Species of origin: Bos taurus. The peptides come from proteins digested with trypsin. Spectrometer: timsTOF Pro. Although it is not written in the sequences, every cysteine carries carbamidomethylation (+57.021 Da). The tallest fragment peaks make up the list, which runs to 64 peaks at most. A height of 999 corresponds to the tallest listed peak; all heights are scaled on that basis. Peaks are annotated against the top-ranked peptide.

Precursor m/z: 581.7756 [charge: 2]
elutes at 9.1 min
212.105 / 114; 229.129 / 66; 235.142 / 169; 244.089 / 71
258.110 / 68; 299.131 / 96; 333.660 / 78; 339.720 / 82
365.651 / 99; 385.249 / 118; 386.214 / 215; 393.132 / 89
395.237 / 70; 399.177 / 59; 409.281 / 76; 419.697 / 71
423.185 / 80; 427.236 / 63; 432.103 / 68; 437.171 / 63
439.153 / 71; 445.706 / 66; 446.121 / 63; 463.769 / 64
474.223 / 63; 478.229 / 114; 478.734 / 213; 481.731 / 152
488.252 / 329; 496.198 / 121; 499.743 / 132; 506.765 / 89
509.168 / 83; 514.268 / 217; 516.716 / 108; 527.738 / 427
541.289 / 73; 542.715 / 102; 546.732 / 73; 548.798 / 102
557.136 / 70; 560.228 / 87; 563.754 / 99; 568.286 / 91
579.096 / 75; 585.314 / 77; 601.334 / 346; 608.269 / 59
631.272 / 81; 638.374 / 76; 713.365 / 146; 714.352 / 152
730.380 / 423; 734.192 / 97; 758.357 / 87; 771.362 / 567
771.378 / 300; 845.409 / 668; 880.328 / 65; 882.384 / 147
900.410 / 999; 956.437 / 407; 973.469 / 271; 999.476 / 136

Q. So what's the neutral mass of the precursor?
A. The neutral mass is 1161.537 Da, from (m/z − 1.00728) × 2.

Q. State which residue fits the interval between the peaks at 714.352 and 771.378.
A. Gap 57.026: glycine (G), residue mass 57.021.

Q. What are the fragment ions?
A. y4 at 386.214, y5 at 514.268, y7 at 714.352, y8 at 771.378, y9 at 900.410, y10 at 999.476, y9-H2O at 882.384, b6-H2O at 631.272, a2 at 235.142

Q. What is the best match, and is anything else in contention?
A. YVEGAEQGGPR
Match confidence: probable, 95%
Probably mixed in: STQDEINQAR (2+), giving y4 at 488.252, y6 at 730.380, y7 at 845.409, y8 at 973.469